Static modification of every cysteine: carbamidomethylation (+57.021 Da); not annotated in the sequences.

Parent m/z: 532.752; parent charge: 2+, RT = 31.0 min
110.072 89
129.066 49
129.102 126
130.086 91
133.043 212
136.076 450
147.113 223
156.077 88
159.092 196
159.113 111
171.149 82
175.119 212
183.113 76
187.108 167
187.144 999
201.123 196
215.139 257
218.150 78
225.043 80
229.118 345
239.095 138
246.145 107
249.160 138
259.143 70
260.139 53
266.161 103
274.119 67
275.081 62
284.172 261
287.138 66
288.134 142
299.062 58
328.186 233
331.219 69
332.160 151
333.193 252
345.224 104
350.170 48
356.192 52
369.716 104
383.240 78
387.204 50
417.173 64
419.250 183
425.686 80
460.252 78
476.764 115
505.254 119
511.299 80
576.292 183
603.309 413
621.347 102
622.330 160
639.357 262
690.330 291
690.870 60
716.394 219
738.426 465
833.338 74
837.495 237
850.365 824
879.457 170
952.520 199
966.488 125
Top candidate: TLCNACGLR, near certain
Modified residues: only the fixed ones
Elemental formula: C41H73N15O14S2
Theoretical neutral mass: 1063.4903 Da
Share of listed intensity explained: 31%
Cleavages seen: 6 of 8
Species: Phaffia rhodozyma
Measured neutral mass: 1063.489 Da
Order not shown by the fragments: T1-L2, G7-L8
Explained peaks:
* 175.119 = y1
* 345.224 = y3
* 505.254 = y4
* 576.292 = y5
* 690.330 = y6
* 850.365 = y7
* 425.686 = y7²⁺
* 215.139 = b2
* 833.338 = y7-NH3
* 417.173 = y7-NH3²⁺
* 187.144 = a2
* 133.043 = C(cam) immonium
Likely also present: LDVVQQVHK (2+, m/z 533.31): y1 147.113, b2 229.118, y2 284.172, b3 328.186, y3 383.240, y4 511.299, y5 639.357, y6 738.426, y7 837.495, y8 952.520

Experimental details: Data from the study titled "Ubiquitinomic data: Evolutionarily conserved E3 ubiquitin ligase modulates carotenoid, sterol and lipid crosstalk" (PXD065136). Source species: Phaffia rhodozyma. The proteins had been digested by trypsin. Tandem mass spectra were obtained on Q Exactive HF-X by means of HCD fragmentation.